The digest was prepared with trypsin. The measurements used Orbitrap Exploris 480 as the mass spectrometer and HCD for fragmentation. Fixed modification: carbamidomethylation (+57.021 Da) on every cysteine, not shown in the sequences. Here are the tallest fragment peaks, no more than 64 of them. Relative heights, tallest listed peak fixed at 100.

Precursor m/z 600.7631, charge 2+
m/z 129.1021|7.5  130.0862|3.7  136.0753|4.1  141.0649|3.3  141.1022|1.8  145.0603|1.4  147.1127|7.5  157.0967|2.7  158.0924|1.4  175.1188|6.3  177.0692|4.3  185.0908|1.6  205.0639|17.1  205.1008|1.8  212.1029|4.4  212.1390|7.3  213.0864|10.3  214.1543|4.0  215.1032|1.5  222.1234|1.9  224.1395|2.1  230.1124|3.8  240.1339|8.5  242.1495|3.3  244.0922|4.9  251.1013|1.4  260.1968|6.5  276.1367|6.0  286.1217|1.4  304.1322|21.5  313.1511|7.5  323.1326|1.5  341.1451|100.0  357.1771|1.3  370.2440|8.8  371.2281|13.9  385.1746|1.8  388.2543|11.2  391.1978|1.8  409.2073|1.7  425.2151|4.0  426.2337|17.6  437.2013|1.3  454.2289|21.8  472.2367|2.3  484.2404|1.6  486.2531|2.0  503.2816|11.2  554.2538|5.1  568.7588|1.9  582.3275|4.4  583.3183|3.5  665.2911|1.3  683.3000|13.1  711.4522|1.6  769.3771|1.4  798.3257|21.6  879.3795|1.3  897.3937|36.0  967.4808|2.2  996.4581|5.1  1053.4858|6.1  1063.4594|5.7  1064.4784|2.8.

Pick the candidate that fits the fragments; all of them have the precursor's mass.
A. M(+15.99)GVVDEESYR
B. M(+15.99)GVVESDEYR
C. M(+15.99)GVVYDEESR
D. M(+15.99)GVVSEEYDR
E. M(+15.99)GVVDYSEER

Candidate A. Matched b and y ions by option: 10 for A, 7 for B, 8 for C, 7 for D and 8 for E.

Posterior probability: 0.99
Annotation:
m/z 136.0753: immonium Y
m/z 141.0649: b2-CH4SO
m/z 158.0924: y1-NH3
m/z 175.1188: y1
m/z 177.0692: a2
m/z 205.0639: b2
m/z 240.1339: b3-CH4SO
m/z 276.1367: a3
m/z 286.1217: b3-H2O
m/z 304.1322: b3
m/z 425.2151: y3
m/z 454.2289: b5-CH4SO
m/z 554.2538: y4
m/z 665.2911: y5-H2O
m/z 683.3000: y5
m/z 798.3257: y6
m/z 879.3795: y7-H2O
m/z 897.3937: y7
m/z 996.4581: y8
m/z 1053.4858: y9